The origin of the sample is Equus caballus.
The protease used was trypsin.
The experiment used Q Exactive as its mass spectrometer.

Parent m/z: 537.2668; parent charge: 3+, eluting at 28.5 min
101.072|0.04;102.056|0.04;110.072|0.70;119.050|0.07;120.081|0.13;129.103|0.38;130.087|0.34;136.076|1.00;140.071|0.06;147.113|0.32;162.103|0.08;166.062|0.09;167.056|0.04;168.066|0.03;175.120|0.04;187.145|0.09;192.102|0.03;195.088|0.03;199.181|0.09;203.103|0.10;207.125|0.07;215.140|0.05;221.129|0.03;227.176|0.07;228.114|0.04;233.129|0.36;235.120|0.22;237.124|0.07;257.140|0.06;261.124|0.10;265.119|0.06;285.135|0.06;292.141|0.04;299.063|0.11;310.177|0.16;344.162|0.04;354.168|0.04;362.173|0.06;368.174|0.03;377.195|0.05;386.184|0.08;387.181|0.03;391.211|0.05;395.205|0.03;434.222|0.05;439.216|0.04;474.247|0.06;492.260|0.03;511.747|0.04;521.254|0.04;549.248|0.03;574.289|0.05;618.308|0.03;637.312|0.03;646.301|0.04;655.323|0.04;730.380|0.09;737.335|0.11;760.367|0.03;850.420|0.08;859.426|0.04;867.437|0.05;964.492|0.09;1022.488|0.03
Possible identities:
1) PYTFHPHGVTYYK	0.99
Modifications: none
Calculated monoisotopic mass: 1608.7725 Da
Bond coverage: 9 of 12
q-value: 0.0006
Source protein: Ceruloplasmin (CP, F6PQ46)
Location: 115-127
Observed mass: 1608.779 Da
Residues whose order the peaks leave open: P1-Y2, F4-H5, G8-V9
Fragment annotation:
immonium Y	136.076
immonium H	110.072
y1-H2O	129.103
a2	233.129
y1-NH3	130.087
y1	147.113
internal HP	235.120
y2	310.177
immonium F	120.081
b2	261.124
y8	964.492
y6	730.380
internal TFH	386.184
y7-NH3	850.420
internal HP-CO	207.125
y3(2+)	237.124
internal FH-CO	257.140
b3	362.173
internal YT	265.119
internal FH	285.135
y7	867.437
y4	574.289
internal PHGV	391.211
y7(2+)	434.222
b3-H2O	344.162
internal PHGVTY	655.323
internal PHG	292.141
b5	646.301
internal YTFH	549.248
internal HGVT	395.205
internal HG	195.088
internal TFH-H2O	368.174
internal PHGVT	492.260
a5	618.308